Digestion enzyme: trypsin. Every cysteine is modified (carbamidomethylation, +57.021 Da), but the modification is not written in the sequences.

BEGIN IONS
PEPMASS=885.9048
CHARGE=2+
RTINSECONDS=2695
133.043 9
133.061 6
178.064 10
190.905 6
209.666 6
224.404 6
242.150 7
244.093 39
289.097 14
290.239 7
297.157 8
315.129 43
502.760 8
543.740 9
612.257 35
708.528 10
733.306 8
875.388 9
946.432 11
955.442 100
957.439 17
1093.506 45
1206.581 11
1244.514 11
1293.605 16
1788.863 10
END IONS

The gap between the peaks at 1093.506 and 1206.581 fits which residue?
A residue mass of 113.084, that of leucine or isoleucine (L/I), matches the observed gap of 113.075.

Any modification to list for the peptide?
No reportable modification.

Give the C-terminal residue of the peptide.
Arginine, symbol R.

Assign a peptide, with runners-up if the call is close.
DQAYSLFANNNTEQR
Certainty: 99%

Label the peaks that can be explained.
244.093  b2
315.129  b3
875.388  y7
946.432  y8
1093.506  y9
1206.581  y10
1293.605  y11

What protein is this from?
Lon protease (lon, P55995, Helicobacter pylori), residues 176 to 190.